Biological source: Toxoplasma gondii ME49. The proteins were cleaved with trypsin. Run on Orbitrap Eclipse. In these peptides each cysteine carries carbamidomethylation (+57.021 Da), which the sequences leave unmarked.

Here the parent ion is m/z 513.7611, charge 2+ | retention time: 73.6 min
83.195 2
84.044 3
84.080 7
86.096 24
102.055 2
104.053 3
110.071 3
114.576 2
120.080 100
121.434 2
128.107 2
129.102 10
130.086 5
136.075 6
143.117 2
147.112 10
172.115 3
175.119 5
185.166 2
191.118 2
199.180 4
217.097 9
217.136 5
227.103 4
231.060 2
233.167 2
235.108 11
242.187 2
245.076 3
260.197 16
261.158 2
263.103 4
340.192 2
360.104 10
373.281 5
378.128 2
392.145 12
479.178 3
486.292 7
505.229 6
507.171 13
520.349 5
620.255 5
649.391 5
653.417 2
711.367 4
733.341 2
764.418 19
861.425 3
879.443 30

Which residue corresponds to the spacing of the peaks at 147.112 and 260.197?
The step is 113.085; leucine or isoleucine (L/I) has residue mass 113.084 and matches it.

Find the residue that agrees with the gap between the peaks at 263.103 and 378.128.
Peak-to-peak difference 115.025; matches aspartate (D), residue mass 115.027.

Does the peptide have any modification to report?
None to report.

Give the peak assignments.
147.112 = y1, 260.197 = y2, 373.281 = y3, 520.349 = y4, 649.391 = y5, 764.418 = y6, 879.443 = y7, 263.103 = b2, 378.128 = b3, 507.171 = b4, 129.102 = y1-H2O, 130.086 = y1-NH3, 242.187 = y2-H2O, 861.425 = y7-H2O, 235.108 = a2, 479.178 = a4, 231.060 = DD internal, 233.167 = FI-CO internal, 245.076 = DE internal, 261.158 = FI internal, 360.104 = DDE internal, 392.145 = DEF internal, 505.229 = DEFI internal, 84.044 = immonium E-H2O, 84.080 = immonium K-NH3, 86.096 = immonium L/I, 102.055 = immonium E, 120.080 = immonium F

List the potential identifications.
FDDEFILK [confident, 99%]

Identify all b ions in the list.
b2, b3 and b4.